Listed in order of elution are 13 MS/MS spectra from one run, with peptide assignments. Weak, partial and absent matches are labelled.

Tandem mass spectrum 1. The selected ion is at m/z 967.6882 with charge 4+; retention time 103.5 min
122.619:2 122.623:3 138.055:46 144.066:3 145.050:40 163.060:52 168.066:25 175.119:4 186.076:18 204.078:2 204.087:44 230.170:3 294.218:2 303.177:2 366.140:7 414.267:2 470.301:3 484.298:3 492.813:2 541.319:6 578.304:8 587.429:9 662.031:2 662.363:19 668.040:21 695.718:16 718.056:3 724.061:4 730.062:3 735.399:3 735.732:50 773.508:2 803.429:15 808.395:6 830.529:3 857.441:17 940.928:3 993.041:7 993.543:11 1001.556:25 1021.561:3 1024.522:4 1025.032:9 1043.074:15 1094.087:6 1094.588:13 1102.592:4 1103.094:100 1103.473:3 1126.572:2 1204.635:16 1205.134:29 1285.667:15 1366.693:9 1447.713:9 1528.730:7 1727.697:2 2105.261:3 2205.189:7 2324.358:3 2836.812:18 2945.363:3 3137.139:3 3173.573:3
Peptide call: [+229.1629]-K[+229.1629]WGHN[+1864.6342]ITEFQQR at M+1
Probability correct: 90%
Share of listed intensity explained: 65%; Protein: ERO1-like protein alpha (ERO1A, Q96HE7); Measured neutral mass: 3866.724 Da (M+1 peak)
Annotation:
1103.094,Y1++
735.732,Y1+++
138.055,oxonium HexNAc fragment
204.087,oxonium HexNAc
1205.134,Y2++ 13C
168.066,oxonium HexNAc-2H2O
1001.556,Y0++
668.040,Y0+++
186.076,oxonium HexNAc-H2O
857.441,Y3+++
1204.635,Y2++
803.429,Y2+++
1285.667,Y3++
1366.693,Y4++
587.429,b1
1447.713,Y5++
578.304,y4
2205.189,Y1
366.140,oxonium HexHexNAc
808.395,y6
541.319,b5++
175.119,y1
230.170,whole tag
484.298,b4++
830.529,b3
144.066,oxonium HexNAc fragment
773.508,b2
294.218,b1++
303.177,y2

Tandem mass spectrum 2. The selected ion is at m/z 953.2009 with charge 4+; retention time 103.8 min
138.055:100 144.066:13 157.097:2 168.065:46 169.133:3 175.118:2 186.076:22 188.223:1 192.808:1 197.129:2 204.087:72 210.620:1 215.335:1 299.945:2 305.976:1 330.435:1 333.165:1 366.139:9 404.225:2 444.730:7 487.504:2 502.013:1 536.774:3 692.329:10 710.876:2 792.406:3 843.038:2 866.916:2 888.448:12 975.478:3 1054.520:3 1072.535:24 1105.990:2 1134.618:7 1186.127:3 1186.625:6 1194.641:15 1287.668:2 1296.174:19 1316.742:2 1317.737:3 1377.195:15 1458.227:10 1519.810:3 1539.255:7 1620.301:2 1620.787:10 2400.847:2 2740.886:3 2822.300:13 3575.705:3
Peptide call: [+229.1629]-RAN[+1622.5816]TSALAVPSPVSNSASAR at M+2
Probability correct: 90%
Share of listed intensity explained: 83%; Protein: Laminin subunit beta-2 (LAMB2, P55268); Measured neutral mass: 3808.774 Da (M+2 peak)
Annotation:
138.055,oxonium HexNAc fragment
204.087,oxonium HexNAc
168.065,oxonium HexNAc-2H2O
1072.535,y11
186.076,oxonium HexNAc-H2O
1296.174,Y2++
1194.641,Y1++
1377.195,Y3++
144.066,oxonium HexNAc fragment
888.448,y9
692.329,y7
1458.227,Y4++
366.139,oxonium HexHexNAc
444.730,y9++
1539.255,Y5++
975.478,y10
169.133,VP-CO internal
1054.520,y11-H2O
536.774,y11++
404.225,y4
197.129,VP internal
175.118,y1

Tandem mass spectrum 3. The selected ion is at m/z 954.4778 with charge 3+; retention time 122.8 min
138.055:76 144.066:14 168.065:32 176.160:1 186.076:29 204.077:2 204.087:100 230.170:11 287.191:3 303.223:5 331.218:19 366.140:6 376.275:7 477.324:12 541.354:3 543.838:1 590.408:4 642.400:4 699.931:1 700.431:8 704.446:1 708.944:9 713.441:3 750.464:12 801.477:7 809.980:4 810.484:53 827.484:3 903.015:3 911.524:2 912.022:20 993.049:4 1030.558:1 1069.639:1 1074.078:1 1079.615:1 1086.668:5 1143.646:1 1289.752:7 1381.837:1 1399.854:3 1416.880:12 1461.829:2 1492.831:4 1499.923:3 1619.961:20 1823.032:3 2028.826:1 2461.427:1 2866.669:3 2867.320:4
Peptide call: [+229.1629]-TPLTANITK[+229.1629] with an N-glycan of about 1445 Da, composition not settled
Probability correct: 90%
Measured neutral mass: 2860.412 Da
Annotation:
204.087,oxonium HexNAc
138.055,oxonium HexNAc fragment
810.484,Y1++
168.065,oxonium HexNAc-2H2O
186.076,oxonium HexNAc-H2O
912.022,Y2++
1619.961,Y1
331.218,b1
144.066,oxonium HexNAc fragment
1416.880,Y0
477.324,y2
230.170,whole tag
708.944,Y0++
376.275,y1
366.140,oxonium HexHexNAc
1086.668,y8
303.223,a1
642.400,b4
993.049,Y3++
590.408,y3
287.191,y3-NH3++
827.484,b6
713.441,b5
1823.032,Y2
541.354,b3
1069.639,y8-NH3
1074.078,Y4++
704.446,y4
543.838,y8++

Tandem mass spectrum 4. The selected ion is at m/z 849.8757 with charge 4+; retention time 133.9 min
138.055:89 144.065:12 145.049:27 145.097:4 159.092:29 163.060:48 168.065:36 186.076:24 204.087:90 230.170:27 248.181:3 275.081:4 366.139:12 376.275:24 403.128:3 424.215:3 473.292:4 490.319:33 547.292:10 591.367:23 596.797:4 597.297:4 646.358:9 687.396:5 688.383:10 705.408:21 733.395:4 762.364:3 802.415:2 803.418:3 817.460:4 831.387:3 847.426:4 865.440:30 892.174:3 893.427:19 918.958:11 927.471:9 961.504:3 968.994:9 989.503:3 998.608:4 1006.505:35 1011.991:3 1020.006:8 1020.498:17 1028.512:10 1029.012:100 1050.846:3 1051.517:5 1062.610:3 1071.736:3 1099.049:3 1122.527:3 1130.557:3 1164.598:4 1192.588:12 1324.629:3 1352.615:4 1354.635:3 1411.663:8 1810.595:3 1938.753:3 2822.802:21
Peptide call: [+229.1629]-N[+1540.5285]VSC[+57.0215]LWC[+57.0215]NTNK[+229.1629] at M+2
Probability correct: 90%
Share of listed intensity explained: 67%; Protein: Pituitary tumor-transforming gene 1 protein-interacting protein (PTTG1IP, P53801); Measured neutral mass: 3395.474 Da (M+2 peak)
Annotation:
1029.012,Y1++
204.087,oxonium HexNAc
138.055,oxonium HexNAc fragment
168.065,oxonium HexNAc-2H2O
490.319,y2
865.440,y5
159.092,immonium W
230.170,whole tag
376.275,y1
186.076,oxonium HexNAc-H2O
591.367,y3
705.408,y4
366.139,oxonium HexHexNAc
144.065,oxonium HexNAc fragment
688.383,y4-NH3
927.471,Y0++
1411.663,y9
687.396,y4-H2O
1051.517,y6
275.081,C[+57.0215]N internal
847.426,y5-H2O
1164.598,y7
473.292,y2-NH3
989.503,b6
1324.629,y8
1130.557,Y2++
961.504,a6
424.215,y5-H2O++
803.418,b5

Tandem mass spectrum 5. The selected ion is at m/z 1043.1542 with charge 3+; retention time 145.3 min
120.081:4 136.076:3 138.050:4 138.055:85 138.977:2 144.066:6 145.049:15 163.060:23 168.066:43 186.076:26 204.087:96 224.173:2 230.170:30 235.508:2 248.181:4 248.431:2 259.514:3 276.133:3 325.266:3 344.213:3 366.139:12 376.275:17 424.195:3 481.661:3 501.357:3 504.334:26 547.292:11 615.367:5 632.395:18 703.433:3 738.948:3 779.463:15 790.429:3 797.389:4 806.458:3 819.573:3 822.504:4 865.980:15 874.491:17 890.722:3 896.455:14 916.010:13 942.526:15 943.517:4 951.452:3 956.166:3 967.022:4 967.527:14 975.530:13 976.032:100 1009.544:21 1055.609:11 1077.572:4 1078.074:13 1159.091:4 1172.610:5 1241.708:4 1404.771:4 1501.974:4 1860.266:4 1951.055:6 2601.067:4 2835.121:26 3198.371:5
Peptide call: [+229.1629]-N[+1378.4757]YSVLYFQQK[+229.1629] at M+1
Probability correct: 90%
Share of listed intensity explained: 69%; Protein: Lysosomal Pro-X carboxypeptidase (PRCP, P42785); Measured neutral mass: 3126.441 Da (M+1 peak)
Annotation:
976.032,Y1++
204.087,oxonium HexNAc
138.055,oxonium HexNAc fragment
168.066,oxonium HexNAc-2H2O
230.170,whole tag
504.334,y2
186.076,oxonium HexNAc-H2O
632.395,y3
376.275,y1
874.491,Y0++
779.463,y4
942.526,y5
1078.074,Y2++ 13C
366.139,oxonium HexHexNAc
1055.609,y6
144.066,oxonium HexNAc fragment
1951.055,Y1
615.367,y3-NH3
1404.771,y9
120.081,immonium F
1077.572,Y2++
1241.708,y8
276.133,FQ internal
806.458,b5
136.076,immonium Y
344.213,b1

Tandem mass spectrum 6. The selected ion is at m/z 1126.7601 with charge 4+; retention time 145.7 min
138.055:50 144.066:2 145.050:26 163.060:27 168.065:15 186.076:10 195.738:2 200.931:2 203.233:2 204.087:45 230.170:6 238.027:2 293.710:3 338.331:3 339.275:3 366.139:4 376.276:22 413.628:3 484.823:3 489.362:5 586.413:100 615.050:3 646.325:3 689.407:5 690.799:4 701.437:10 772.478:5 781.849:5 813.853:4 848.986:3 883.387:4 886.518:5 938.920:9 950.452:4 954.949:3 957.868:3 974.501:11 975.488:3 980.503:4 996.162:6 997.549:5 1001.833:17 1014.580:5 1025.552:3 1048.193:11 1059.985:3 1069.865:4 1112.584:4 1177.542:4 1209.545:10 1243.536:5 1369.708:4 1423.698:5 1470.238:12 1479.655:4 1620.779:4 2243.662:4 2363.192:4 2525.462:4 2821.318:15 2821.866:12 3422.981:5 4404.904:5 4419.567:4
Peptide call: no reliable match
Measured neutral mass: 4503.011 Da

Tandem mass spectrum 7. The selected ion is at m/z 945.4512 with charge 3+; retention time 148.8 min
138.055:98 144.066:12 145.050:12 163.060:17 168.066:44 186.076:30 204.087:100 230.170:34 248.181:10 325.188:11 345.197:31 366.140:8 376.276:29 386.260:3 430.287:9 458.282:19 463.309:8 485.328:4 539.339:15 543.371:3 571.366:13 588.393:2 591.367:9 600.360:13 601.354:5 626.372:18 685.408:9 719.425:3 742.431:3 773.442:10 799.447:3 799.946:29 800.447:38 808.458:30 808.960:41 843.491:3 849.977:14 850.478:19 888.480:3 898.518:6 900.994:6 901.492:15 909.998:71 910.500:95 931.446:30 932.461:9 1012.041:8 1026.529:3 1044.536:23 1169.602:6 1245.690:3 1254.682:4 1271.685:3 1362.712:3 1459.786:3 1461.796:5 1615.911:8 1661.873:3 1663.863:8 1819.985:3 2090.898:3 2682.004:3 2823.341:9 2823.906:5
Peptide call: [+229.1629]-DILN[+1216.4229]GTFSYK[+229.1629] at M+2
Probability correct: 90%
Share of listed intensity explained: 67%; Protein: Prolyl endopeptidase FAP (FAP, Q12884); Measured neutral mass: 2833.332 Da (M+2 peak)
Annotation:
204.087,oxonium HexNAc
138.055,oxonium HexNAc fragment
910.500,Y1++ 13C
909.998,Y1++
168.066,oxonium HexNAc-2H2O
808.960,Y0++ 13C
230.170,whole tag
345.197,b1
808.458,Y0++
186.076,oxonium HexNAc-H2O
376.276,y1
458.282,b2
626.372,y3
539.339,y2
571.366,b3
144.066,oxonium HexNAc fragment
773.442,y4
430.287,a2
685.408,b4
366.140,oxonium HexHexNAc
1615.911,Y0
742.431,b5
543.371,a3

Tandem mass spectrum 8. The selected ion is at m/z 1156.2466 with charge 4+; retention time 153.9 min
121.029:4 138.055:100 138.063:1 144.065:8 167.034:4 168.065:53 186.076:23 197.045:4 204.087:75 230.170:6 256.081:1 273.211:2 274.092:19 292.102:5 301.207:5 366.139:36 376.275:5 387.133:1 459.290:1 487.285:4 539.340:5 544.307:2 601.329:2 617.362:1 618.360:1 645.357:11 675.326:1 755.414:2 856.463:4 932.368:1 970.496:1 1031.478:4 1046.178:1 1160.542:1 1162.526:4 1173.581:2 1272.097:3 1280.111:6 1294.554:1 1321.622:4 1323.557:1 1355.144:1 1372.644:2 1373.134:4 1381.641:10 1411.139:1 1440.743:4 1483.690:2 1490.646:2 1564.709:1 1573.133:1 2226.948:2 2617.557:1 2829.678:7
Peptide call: [+229.1629]-AWGTPC[+57.0215]EMC[+57.0215]PAVNTSEYK[+229.1629] plus an N-glycan near 2061 Da; its composition is open, taking the precursor as the M+2 isotope peak
Probability correct: 90%
Measured neutral mass: 4620.957 Da
Annotation:
138.055,oxonium HexNAc fragment
204.087,oxonium HexNAc
168.065,oxonium HexNAc-2H2O
366.139,oxonium HexHexNAc
186.076,oxonium HexNAc-H2O
645.357,b4
1381.641,Y1++
144.065,oxonium HexNAc fragment
230.170,whole tag
1280.111,Y0++
539.340,y2
376.275,y1
301.207,b1
1031.478,b7
487.285,b2
856.463,y5
1162.526,b8
755.414,y4
1490.646,b11
544.307,b3
273.211,a1
387.133,PC[+57.0215]E internal
970.496,y6
617.362,a4
459.290,a2

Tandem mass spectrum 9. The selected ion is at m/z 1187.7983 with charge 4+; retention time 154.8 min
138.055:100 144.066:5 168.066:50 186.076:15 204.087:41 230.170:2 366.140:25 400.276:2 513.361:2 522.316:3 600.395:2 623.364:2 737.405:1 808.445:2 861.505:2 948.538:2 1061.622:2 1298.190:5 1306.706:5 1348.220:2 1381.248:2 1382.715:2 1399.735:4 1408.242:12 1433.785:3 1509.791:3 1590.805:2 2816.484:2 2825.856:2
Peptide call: [+229.1629]-LGLSFNSISAVDNGSLANTPHLR, glycosylated (about 2134 Da of glycan, composition uncertain), taking the precursor as the M+2 isotope peak
Probability correct: 90%
Measured neutral mass: 4747.164 Da
Annotation:
138.055,oxonium HexNAc fragment
168.066,oxonium HexNAc-2H2O
204.087,oxonium HexNAc
366.140,oxonium HexHexNAc
186.076,oxonium HexNAc-H2O
1408.242,Y1++
144.066,oxonium HexNAc fragment
1306.706,Y0++
522.316,y4
1433.785,b12
1509.791,Y2++
1061.622,b8
808.445,y7
948.538,b7
513.361,b3
861.505,b6
600.395,b4
623.364,y5
1590.805,Y3++
230.170,whole tag
400.276,b2
737.405,y6

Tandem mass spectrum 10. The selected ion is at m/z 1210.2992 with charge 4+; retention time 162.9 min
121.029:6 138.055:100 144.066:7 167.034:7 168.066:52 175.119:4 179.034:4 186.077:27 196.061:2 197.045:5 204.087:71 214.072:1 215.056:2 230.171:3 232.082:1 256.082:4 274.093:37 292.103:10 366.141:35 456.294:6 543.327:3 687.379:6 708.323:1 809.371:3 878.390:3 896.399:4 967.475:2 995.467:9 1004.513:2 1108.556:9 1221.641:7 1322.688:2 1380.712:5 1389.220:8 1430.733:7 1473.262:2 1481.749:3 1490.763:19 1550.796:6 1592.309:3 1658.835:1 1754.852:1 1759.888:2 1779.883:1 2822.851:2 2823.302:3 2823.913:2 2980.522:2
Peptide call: [+229.1629]-GC[+57.0215]SSSTSVLLTLDNNVVNGSSPAIR carrying about 2061 Da of N-glycan of unsettled composition
Probability correct: 90%
Measured neutral mass: 4837.168 Da
Annotation:
138.055,oxonium HexNAc fragment
204.087,oxonium HexNAc
168.066,oxonium HexNAc-2H2O
366.141,oxonium HexHexNAc
186.077,oxonium HexNAc-H2O
1490.763,Y1++
1108.556,b9
995.467,b8
1389.220,Y0++
144.066,oxonium HexNAc fragment
1221.641,b10
456.294,y4
1550.796,b13
687.379,y7
896.399,b7
175.119,y1
230.171,whole tag
543.327,y5
809.371,b6
1592.309,Y2++
878.390,b7-H2O
1322.688,b11
2980.522,Y1
967.475,a8
708.323,b5

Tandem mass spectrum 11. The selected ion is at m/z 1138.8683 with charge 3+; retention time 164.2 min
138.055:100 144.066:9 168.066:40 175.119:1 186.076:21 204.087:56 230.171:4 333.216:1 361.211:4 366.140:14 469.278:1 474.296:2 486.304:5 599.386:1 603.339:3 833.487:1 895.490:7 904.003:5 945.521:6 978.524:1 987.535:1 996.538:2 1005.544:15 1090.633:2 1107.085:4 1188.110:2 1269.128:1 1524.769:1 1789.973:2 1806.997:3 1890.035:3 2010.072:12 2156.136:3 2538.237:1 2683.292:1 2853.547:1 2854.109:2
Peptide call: [+229.1629]-MIEN[+1606.5867]GSLSFLPTLR at M+1
Probability correct: 90%
Share of listed intensity explained: 91%; Protein: Biglycan (BGN, P21810); Measured neutral mass: 3413.583 Da (M+1 peak)
Annotation:
138.055,oxonium HexNAc fragment
204.087,oxonium HexNAc
168.066,oxonium HexNAc-2H2O
186.076,oxonium HexNAc-H2O
1005.544,Y1++
366.140,oxonium HexHexNAc
2010.072,Y1
144.066,oxonium HexNAc fragment
904.003,Y0++
486.304,y4
1107.085,Y2++
230.171,whole tag
361.211,b1
1806.997,Y0
2156.136,Y1+Fuc
603.339,b3
1090.633,y10
1188.110,Y3++
474.296,b2
175.119,y1
833.487,y7
469.278,y4-NH3
1269.128,Y4++
599.386,y5
333.216,a1

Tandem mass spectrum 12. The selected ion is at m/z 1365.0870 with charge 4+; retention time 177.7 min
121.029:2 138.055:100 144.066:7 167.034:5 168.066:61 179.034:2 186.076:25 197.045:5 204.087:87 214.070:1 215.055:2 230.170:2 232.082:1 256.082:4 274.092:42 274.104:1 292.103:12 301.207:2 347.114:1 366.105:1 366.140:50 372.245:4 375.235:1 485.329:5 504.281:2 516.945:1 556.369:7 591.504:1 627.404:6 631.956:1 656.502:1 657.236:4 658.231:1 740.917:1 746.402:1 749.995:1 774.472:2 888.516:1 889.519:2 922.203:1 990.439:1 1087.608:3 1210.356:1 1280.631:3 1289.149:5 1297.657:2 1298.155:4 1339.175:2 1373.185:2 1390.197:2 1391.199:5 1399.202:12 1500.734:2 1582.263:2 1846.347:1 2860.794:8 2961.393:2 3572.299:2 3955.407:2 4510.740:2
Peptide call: [+229.1629]-AALAAFNAQNN[+2861.0001]GSNFQLEEISR at M+2
Probability correct: 90%
Share of listed intensity explained: 86%; Protein: Alpha-2-HS-glycoprotein (AHSG, P02765); Measured neutral mass: 5456.319 Da (M+2 peak)
Annotation:
138.055,oxonium HexNAc fragment
204.087,oxonium HexNAc
168.066,oxonium HexNAc-2H2O
366.140,oxonium HexHexNAc
274.092,oxonium NeuAc-H2O
186.076,oxonium HexNAc-H2O
292.103,oxonium NeuAc
1399.202,Y1++
556.369,b4
144.066,oxonium HexNAc fragment
627.404,b5
485.329,b3
657.236,oxonium HexHexNAcNeuAc
1298.155,Y0++ 13C
372.245,b2
1087.608,b9
774.472,b6
230.170,whole tag
1297.657,Y0++
889.519,b7 13C
1500.734,Y2++
301.207,b1
504.281,y4
888.516,b7
375.235,y3
746.402,y6

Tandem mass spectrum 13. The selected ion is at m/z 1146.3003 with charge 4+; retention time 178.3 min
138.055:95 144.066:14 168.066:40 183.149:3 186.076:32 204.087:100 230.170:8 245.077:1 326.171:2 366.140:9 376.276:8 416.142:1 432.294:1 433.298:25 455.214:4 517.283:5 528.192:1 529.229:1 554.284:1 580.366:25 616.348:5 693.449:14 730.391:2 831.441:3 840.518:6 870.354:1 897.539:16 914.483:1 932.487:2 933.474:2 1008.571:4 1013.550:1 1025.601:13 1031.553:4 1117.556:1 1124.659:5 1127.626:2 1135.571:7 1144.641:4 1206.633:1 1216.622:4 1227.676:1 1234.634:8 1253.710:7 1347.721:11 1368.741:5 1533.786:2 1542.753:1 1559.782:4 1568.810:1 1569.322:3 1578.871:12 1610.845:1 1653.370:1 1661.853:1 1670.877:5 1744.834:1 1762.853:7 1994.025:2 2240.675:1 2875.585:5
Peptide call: [+229.1629]-GTEVNTTVIGENDPIDEVQGFLFGK[+229.1629] with an N-glycan of about 1445 Da, composition not settled
Probability correct: 90%
Measured neutral mass: 4581.172 Da
Annotation:
204.087,oxonium HexNAc
138.055,oxonium HexNAc fragment
168.066,oxonium HexNAc-2H2O
186.076,oxonium HexNAc-H2O
433.298,y2
580.366,y3
897.539,y6
144.066,oxonium HexNAc fragment
693.449,y4
1025.601,y7
1578.871,y12
366.140,oxonium HexHexNAc
376.276,y1
230.170,whole tag
1253.710,y9
840.518,y5
616.348,b4
517.283,b3
1124.659,y8
1368.741,y10
1670.877,Y1++
1031.553,b8
1144.641,b9
1008.571,y7-NH3
1559.782,b13
455.214,PIDE internal
1569.322,Y0++
831.441,b6
730.391,b5
326.171,DPI internal
932.487,b7
528.192,oxonium Hex2HexNAc
1013.550,b8-H2O
554.284,PIDEV internal
914.483,b7-H2O
416.142,GEND internal
1542.753,b13-NH3
245.077,DE internal

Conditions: The biological material was derived from Homo sapiens. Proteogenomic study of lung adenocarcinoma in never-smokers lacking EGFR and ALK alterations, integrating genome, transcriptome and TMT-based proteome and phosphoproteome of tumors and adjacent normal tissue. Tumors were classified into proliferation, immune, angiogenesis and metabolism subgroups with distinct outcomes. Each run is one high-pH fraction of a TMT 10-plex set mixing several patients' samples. Recorded for this sample: material: lung tissue; clinical group: never-smoker lung adenocarcinoma without EGFR or ALK alteration; extract: tryptic peptides, high-pH reversed-phase fraction, global proteome; fraction: 10. Proteins were digested with trypsin. Mass spectrometer: Q Exactive. Fragmentation method: HCD.